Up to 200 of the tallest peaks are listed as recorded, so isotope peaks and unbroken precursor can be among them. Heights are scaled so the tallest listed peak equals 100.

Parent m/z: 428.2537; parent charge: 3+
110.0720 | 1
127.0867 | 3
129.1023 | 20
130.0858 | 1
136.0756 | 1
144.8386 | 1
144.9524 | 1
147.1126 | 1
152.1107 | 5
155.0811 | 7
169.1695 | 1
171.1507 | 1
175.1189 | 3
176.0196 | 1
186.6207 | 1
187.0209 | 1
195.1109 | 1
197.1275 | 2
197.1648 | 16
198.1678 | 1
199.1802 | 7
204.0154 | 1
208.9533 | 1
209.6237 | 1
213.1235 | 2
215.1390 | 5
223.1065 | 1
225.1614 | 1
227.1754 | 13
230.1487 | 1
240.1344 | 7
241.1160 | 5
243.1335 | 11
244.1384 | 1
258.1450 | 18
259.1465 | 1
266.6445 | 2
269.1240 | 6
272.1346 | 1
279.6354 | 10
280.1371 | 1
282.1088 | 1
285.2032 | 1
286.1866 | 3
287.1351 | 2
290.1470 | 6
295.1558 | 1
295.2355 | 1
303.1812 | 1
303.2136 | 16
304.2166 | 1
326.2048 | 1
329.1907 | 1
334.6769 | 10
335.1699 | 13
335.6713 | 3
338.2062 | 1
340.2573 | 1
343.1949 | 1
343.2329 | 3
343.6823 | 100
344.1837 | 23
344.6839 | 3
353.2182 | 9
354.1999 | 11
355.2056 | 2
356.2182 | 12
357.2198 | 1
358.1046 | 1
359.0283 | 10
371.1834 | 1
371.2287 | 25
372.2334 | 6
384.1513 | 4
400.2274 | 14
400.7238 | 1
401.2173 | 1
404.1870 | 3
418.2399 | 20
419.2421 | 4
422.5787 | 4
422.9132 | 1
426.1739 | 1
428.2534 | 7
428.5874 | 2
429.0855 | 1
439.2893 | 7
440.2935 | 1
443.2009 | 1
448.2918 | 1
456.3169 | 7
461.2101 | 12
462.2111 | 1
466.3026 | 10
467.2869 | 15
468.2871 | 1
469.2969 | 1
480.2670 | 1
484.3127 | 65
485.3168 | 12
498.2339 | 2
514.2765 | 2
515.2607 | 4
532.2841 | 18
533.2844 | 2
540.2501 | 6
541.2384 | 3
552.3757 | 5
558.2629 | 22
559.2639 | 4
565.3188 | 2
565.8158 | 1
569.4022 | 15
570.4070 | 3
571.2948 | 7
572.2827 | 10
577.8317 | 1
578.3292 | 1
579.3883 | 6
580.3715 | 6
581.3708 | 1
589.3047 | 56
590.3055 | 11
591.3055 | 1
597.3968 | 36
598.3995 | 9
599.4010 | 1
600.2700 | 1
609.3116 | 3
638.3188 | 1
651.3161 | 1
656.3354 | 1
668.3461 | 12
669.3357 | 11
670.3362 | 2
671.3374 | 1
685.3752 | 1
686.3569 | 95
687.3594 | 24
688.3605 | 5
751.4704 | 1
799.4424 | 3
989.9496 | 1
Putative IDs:
  KELLLPGNN[+0.9840]RK, almost certain
Modifications: deamidation on N9
Species: Homo sapiens
Peak labels: internal PG-CO 127.0867 | y(1)-H2O 129.1023 | y(1)-NH3 130.0858 | y(1) 147.1126 | y(2)²⁺ 152.1107 | internal PG 155.0811 | internal LL-CO 199.1802 | y(3)²⁺ 209.6237 | internal EL-CO 215.1390 | internal LL 227.1754 | a(2) 230.1487 | b(2)-H2O 240.1344 | b(2)-NH3 241.1160 | internal EL 243.1335 | internal N[+0.9840]R-CO 244.1384 | b(2) 258.1450 | b(2) iso1 259.1465 | y(4)²⁺ 266.6445 | internal PGN 269.1240 | internal N[+0.9840]R 272.1346 | y(2)-H2O 285.2032 | y(2)-NH3 286.1866 | y(5)²⁺ 295.1558 | y(2) 303.2136 | y(2) iso1 304.2166 | y(6)-NH3²⁺ 335.1699 | y(6)-NH3²⁺ iso1 335.6713 | internal ELL-H2O 338.2062 | internal LLL 340.2573 | a(3) 343.2329 | y(6)²⁺ 343.6823 | y(6)²⁺ iso1 344.1837 | y(6)²⁺ iso2 344.6839 | b(3)-H2O 353.2182 | b(3)-NH3 354.1999 | b(3)-NH3 iso1 355.2056 | internal ELL 356.2182 | internal ELL iso1 357.2198 | b(3) 371.2287 | b(3) iso1 372.2334 | internal PGNN[+0.9840] 384.1513 | y(7)²⁺ 400.2274 | y(3)-NH3 401.2173 | y(3) 418.2399 | y(3) iso1 419.2421 | precursor-NH3³⁺ 422.5787 | precursor-NH3³⁺ iso1 422.9132 | precursor³⁺ 428.2534 | precursor³⁺ iso1 428.5874 | internal GNN[+0.9840]R 443.2009 | a(4) 456.3169 | b(4)-H2O 466.3026 | b(4)-NH3 467.2869 | b(4)-NH3 iso1 468.2871 | b(4) 484.3127 | b(4) iso1 485.3168 | y(4)-H2O 514.2765 | y(4)-NH3 515.2607 | y(4) 532.2841 | y(4) iso1 533.2844 | internal PGNN[+0.9840]R 540.2501 | a(5) 569.4022 | a(5) iso1 570.4070 | y(5)-NH3 572.2827 | y(10)²⁺ 577.8317 | y(10)²⁺ iso1 578.3292 | b(5)-H2O 579.3883 | b(5)-NH3 580.3715 | b(5)-NH3 iso1 581.3708 | y(5) 589.3047 | y(5) iso1 590.3055 | y(5) iso2 591.3055 | b(5) 597.3968 | b(5) iso1 598.3995 | b(5) iso2 599.4010 | y(6)-NH3 669.3357 | y(6)-NH3 iso1 670.3362 | y(6)-NH3 iso2 671.3374 | y(6) 686.3569 | y(6) iso1 687.3594 | y(6) iso2 688.3605 | b(7) 751.4704 | y(7) 799.4424

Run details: The specimen is from Homo sapiens. Digestion: trypsin. Frag. method: HCD.